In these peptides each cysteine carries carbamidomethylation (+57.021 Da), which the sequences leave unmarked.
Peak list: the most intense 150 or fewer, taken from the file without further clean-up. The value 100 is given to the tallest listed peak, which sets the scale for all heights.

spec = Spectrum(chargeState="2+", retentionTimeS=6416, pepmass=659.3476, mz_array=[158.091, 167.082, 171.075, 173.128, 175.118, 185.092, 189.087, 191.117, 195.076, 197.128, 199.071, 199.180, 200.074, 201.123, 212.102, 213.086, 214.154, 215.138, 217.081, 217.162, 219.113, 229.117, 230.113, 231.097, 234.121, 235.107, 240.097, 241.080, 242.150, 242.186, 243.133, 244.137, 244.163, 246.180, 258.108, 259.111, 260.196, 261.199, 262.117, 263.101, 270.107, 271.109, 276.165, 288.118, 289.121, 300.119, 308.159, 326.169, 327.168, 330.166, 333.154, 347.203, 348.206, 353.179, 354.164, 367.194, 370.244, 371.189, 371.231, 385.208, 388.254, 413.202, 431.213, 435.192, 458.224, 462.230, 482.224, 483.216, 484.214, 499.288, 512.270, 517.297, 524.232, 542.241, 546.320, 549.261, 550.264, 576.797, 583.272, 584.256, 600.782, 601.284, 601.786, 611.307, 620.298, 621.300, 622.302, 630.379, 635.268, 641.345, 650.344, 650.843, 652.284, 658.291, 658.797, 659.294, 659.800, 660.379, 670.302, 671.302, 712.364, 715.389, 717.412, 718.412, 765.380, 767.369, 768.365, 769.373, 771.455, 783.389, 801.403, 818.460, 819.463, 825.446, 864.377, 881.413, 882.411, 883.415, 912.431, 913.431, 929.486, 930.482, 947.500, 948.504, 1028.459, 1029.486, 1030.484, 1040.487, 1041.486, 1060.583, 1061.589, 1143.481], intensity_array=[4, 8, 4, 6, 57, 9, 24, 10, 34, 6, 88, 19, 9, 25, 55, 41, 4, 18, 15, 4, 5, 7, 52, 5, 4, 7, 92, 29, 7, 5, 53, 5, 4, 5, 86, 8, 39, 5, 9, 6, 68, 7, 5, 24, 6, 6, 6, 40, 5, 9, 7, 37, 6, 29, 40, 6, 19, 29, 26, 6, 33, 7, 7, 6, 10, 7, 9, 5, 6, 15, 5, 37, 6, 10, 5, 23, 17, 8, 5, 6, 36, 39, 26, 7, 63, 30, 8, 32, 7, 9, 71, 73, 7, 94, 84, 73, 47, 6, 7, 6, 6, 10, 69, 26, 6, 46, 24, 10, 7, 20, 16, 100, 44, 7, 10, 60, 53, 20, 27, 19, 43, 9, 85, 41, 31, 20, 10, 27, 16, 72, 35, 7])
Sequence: QEIETSLEQLK (99%)
PTMs: none
Molecular formula: C56H96N14O22
Precursor error: -1.3 ppm
Bonds covered: 8 of 10
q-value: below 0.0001
Source protein: YecA family protein (PA1440, Q9I3Q7)
Fragment ions: [(260.196, "y2"), (388.254, "y3"), (517.297, "y4"), (630.379, "y5"), (717.412, "y6"), (818.460, "y7"), (947.500, "y8"), (1060.583, "y9"), (258.108, "b2"), (371.189, "b3"), (601.284, "b5"), (801.403, "b7"), (242.186, "y2-H2O"), (370.244, "y3-H2O"), (371.231, "y3-NH3"), (499.288, "y4-H2O"), (929.486, "y8-H2O"), (240.097, "b2-H2O"), (241.080, "b2-NH3"), (353.179, "b3-H2O"), (354.164, "b3-NH3"), (482.224, "b4-H2O"), (583.272, "b5-H2O"), (584.256, "b5-NH3"), (670.302, "b6-H2O"), (783.389, "b7-H2O"), (912.431, "b8-H2O"), (1040.487, "b9-H2O"), (230.113, "a2"), (650.344, "precursor-H2O++"), (171.075, "int(TS-H2O)"), (173.128, "int(SL-CO)"), (189.087, "int(TS)"), (201.123, "int(SL)"), (213.086, "int(ET-H2O)"), (214.154, "int(QL-CO)"), (215.138, "int(EI-CO)"), (231.097, "int(ET)"), (242.150, "int(QL)"), (243.133, "int(EI)"), (330.166, "int(SLE)"), (431.213, "int(IETS)"), (458.224, "int(SLEQ)"), (244.137, "int(EI) iso1"), (259.111, "b2 iso1"), (261.199, "y2 iso1"), (650.843, "precursor-H2O++ iso1"), (671.302, "b6-H2O iso1"), (718.412, "y6 iso1"), (819.463, "y7 iso1"), (913.431, "b8-H2O iso1"), (930.482, "y8-H2O iso1"), (948.504, "y8 iso1"), (1041.486, "b9-H2O iso1"), (1061.589, "y9 iso1")]
Another precursor seems to contribute: DTAFNFASDATR (2+, m/z 658.30): y1 175.118, b2 217.081, y2 276.165, b3 288.118, y3 347.203, y4 462.230, y5 549.261, y6 620.298, y7 767.369, y8 881.413

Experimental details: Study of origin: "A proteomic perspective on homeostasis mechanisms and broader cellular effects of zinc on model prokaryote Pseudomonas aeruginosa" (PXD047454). The sample was prepared from Pseudomonas aeruginosa PAO1. Experimental condition: material: cells; medium: M9 minimal medium; time: 16 h (mid-log phase). Enzyme used for proteolysis: trypsin. Instrument of acquisition: Q Exactive.